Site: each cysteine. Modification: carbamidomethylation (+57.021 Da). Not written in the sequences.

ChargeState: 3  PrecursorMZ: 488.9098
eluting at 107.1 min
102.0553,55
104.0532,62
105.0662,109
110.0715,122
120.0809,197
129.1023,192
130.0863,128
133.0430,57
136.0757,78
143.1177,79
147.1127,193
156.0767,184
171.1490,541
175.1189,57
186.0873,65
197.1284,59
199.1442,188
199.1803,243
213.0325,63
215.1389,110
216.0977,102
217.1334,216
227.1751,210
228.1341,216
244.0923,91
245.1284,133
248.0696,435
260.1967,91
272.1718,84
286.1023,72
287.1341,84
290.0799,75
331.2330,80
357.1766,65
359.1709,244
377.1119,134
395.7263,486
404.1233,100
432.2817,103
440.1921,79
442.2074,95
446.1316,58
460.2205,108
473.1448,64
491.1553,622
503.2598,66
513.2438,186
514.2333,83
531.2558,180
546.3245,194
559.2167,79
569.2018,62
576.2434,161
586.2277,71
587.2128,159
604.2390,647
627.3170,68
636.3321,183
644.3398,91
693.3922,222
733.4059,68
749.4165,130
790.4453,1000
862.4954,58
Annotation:
- immonium E, 102.0553
- immonium F, 120.0809
- y1-H2O, 129.1023
- y1-NH3, 130.0863
- immonium C(cam), 133.0430
- y1, 147.1127
- int. NT, 216.0977
- int. PF-CO, 217.1334
- int. NL, 228.1341
- int. EN, 244.0923
- int. PF, 245.1284
- b2, 248.0696
- y2, 260.1967
- int. NTA, 287.1341
- int. CE, 290.0799
- y3, 331.2330
- int. ENL, 357.1766
- int. PFN, 359.1709
- b3, 377.1119
- y7(2+), 395.7263
- int. CEN, 404.1233
- y4, 432.2817
- int. PFNT, 460.2205
- b4-H2O, 473.1448
- b4, 491.1553
- int. PFNTA, 531.2558
- y5, 546.3245
- a5, 576.2434
- b5-H2O, 586.2277
- b5-NH3, 587.2128
- b5, 604.2390
- int. PFNTAL, 644.3398
- y6, 693.3922
- y7, 790.4453
Match: SCENLAPFNTALK (confidence 0.99)
Residues the ladder does not order: S1-C2

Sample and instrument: The analysed material came from Homo sapiens. The sample: material: colorectal tissue, microdissected cells (FFPE); clinical group: adenoma. Proteolysis was carried out with trypsin. These are HCD spectra.